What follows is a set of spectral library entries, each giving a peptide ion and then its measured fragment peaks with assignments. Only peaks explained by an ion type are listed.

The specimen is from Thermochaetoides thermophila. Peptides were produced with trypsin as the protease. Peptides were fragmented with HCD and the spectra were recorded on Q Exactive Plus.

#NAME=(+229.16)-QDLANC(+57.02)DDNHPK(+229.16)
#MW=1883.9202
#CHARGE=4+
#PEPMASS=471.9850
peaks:
Mz 110.071 Int 33 <imm. H>
Mz 133.043 Int 7 <imm. C(cam)>
Mz 230.170 Int 25 <cleaved tag>
Mz 237.167 Int 10 <y2^2>
Mz 252.109 Int 6 <internal-NH>
Mz 275.080 Int 6 <internal-NC(+57.02)>
Mz 305.697 Int 12 <y3^2>
Mz 358.228 Int 28 <b1>
Mz 362.718 Int 8 <y4^2>
Mz 376.275 Int 30 <y1>
Mz 420.232 Int 11 <y5^2>
Mz 477.744 Int 20 <y6^2>
Mz 505.134 Int 6 <internal-NC(+57.02)DD>
Mz 549.247 Int 9 <y7-NH3^2>
Mz 557.760 Int 27 <y7^2>
Mz 558.343 Int 12 <a3>
Mz 586.339 Int 100 <b3>
Mz 606.268 Int 27 <y8-NH3^2>
Mz 610.386 Int 8 <y3>
Mz 614.781 Int 37 <y8^2>
Mz 641.787 Int 17 <y9-NH3^2>
Mz 650.300 Int 11 <y9^2>
Mz 657.376 Int 39 <b4>
Mz 771.420 Int 11 <b5>
Posterior probability: 99%

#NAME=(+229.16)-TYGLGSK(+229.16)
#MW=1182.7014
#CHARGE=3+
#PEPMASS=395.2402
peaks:
Mz 117.065 Int 4 <internal-GS-CO>
Mz 136.075 Int 7 <imm. Y>
Mz 143.117 Int 2 <internal-GL-CO>
Mz 145.060 Int 3 <internal-GS>
Mz 171.113 Int 1 <internal-GL>
Mz 223.152 Int 2 <y2-H2O^2>
Mz 230.170 Int 28 <cleaved tag>
Mz 232.157 Int 9 <y2^2>
Mz 251.662 Int 9 <y3-H2O^2>
Mz 303.222 Int 5 <a1>
Mz 331.217 Int 20 <b1>
Mz 376.274 Int 52 <y1>
Mz 463.307 Int 18 <y2>
Mz 466.285 Int 8 <a2>
Mz 476.270 Int 2 <b2-H2O>
Mz 494.280 Int 29 <b2>
Mz 502.318 Int 14 <y3-H2O>
Mz 520.328 Int 51 <y3>
Mz 523.306 Int 10 <a3>
Mz 533.292 Int 2 <b3-H2O>
Mz 551.301 Int 100 <b3>
Mz 633.414 Int 1 <y4>
Mz 636.391 Int 9 <a4>
Mz 664.386 Int 7 <b4>
Mz 721.406 Int 5 <b5>
Posterior probability: 99%

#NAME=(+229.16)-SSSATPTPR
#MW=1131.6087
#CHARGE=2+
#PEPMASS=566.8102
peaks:
Mz 112.086 Int 9 <imm. R-NH3>
Mz 175.118 Int 33 <y1>
Mz 230.170 Int 36 <cleaved tag>
Mz 254.161 Int 8 <y2-H2O>
Mz 255.144 Int 100 <y2-NH3>
Mz 272.171 Int 29 <y2>
Mz 317.201 Int 20 <b1>
Mz 356.193 Int 8 <y3-NH3>
Mz 404.234 Int 6 <b2>
Mz 453.244 Int 13 <y4-NH3>
Mz 470.271 Int 13 <y4>
Mz 491.267 Int 7 <b3>
Mz 544.296 Int 12 <b4-H2O>
Mz 557.805 Int 66 <prec-H2O^2>
Mz 562.301 Int 29 <b4>
Mz 571.321 Int 7 <y5>
Mz 635.356 Int 11 <a5>
Mz 642.354 Int 8 <y6>
Mz 645.336 Int 19 <b5-H2O>
Mz 663.349 Int 92 <b5>
Mz 729.388 Int 13 <y7>
Mz 798.405 Int 7 <y8-H2O>
Mz 816.423 Int 27 <y8>
Mz 833.454 Int 16 <a7>
Mz 843.440 Int 8 <b7-H2O>
Mz 861.451 Int 53 <b7>
Posterior probability: 99%

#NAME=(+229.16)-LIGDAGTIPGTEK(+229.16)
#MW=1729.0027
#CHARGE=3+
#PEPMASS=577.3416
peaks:
Mz 155.081 Int 8 <internal-PG>
Mz 230.170 Int 14 <cleaved tag>
Mz 256.129 Int 4 <internal-PGT>
Mz 323.191 Int 2 <y4-H2O^2>
Mz 343.253 Int 7 <b1>
Mz 371.718 Int 19 <y5-H2O^2>
Mz 376.275 Int 23 <y1>
Mz 380.723 Int 46 <y5^2>
Mz 385.170 Int 2 <internal-PGTE>
Mz 456.338 Int 7 <b2>
Mz 505.317 Int 14 <y2>
Mz 513.358 Int 3 <b3>
Mz 588.354 Int 2 <y3-H2O>
Mz 606.365 Int 16 <y3>
Mz 628.386 Int 29 <b4>
Mz 645.376 Int 5 <y4-H2O>
Mz 663.386 Int 40 <y4>
Mz 699.423 Int 12 <b5>
Mz 742.431 Int 7 <y5-H2O>
Mz 756.445 Int 24 <b6>
Mz 760.439 Int 100 <y5>
Mz 829.498 Int 13 <a7>
Mz 839.481 Int 47 <b7-H2O>
Mz 856.494 Int 2 <y6-NH3>
Mz 857.492 Int 59 <b7>
Mz 942.582 Int 5 <a8>
Mz 952.565 Int 7 <b8-H2O>
Mz 970.576 Int 14 <b8>
Posterior probability: 99%

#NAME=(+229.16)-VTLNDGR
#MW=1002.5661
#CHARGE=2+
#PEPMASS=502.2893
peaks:
Mz 112.087 Int 3 <imm. R-NH3>
Mz 158.092 Int 8 <y1-NH3>
Mz 175.119 Int 9 <y1>
Mz 215.114 Int 6 <y2-NH3>
Mz 230.077 Int 1 <internal-ND>
Mz 230.170 Int 20 <cleaved tag>
Mz 232.140 Int 100 <y2>
Mz 301.243 Int 10 <a1>
Mz 329.238 Int 16 <b1>
Mz 330.140 Int 3 <y3-NH3>
Mz 347.167 Int 2 <y3>
Mz 430.286 Int 13 <b2>
Mz 444.181 Int 3 <y4-NH3>
Mz 461.210 Int 2 <y4>
Mz 493.284 Int 4 <prec-H2O^2>
Mz 493.779 Int 6 <prec-NH3^2>
Mz 515.374 Int 2 <a3>
Mz 525.360 Int 1 <b3-H2O>
Mz 543.370 Int 11 <b3>
Mz 574.294 Int 3 <y5>
Mz 629.417 Int 2 <a4>
Mz 657.413 Int 10 <b4>
Mz 675.342 Int 16 <y6>
Mz 755.415 Int 2 <b5-NH3>
Mz 772.440 Int 68 <b5>
Mz 829.467 Int 5 <b6>
Posterior probability: 99%